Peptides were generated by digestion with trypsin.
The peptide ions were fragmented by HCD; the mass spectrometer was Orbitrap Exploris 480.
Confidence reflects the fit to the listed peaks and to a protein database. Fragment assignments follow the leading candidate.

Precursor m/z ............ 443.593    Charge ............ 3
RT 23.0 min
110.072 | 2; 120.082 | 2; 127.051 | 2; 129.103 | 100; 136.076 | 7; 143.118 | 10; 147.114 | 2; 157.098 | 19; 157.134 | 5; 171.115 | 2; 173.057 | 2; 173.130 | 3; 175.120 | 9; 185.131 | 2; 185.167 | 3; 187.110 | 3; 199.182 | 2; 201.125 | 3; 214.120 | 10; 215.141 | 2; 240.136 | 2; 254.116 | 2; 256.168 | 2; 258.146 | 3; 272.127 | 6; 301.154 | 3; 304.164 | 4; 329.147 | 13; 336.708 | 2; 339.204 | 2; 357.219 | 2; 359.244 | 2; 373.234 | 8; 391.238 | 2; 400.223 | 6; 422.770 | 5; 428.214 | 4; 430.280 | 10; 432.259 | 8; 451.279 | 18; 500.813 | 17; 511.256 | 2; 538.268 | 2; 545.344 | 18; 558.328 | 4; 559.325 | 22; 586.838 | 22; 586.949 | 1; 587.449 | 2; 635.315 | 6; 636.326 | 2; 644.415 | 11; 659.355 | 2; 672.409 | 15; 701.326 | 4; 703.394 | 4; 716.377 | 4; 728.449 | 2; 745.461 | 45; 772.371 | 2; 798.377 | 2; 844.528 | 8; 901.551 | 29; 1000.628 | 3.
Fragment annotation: {"129.103": "a2", "157.098": "b2", "173.057": "int(GD)", "173.130": "int(VT-CO)", "175.120": "y1", "201.125": "int(VT)", "214.120": "b3", "240.136": "int(KE-H2O)", "256.168": "int(VGV)", "258.146": "int(KE)", "272.127": "int(VGD)", "301.154": "a4", "304.164": "y2", "329.147": "b4", "373.234": "y6(2+)", "400.223": "a5", "422.770": "y7(2+)", "428.214": "b5", "432.259": "y3", "451.279": "y8(2+)", "500.813": "y9(2+)", "545.344": "y4", "558.328": "y10(2+)", "586.838": "y11(2+)", "644.415": "y5", "745.461": "y6", "844.528": "y7", "901.551": "y8", "1000.628": "y9"}
Sequence: GVGDVGVTVLKER [99%]
Share of listed intensity explained: 74%
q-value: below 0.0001
Protein: Ribonuclease J (rnj, A0A4P6HYH5)
Position in protein: 445-457
Residues the ladder does not order: G1-V2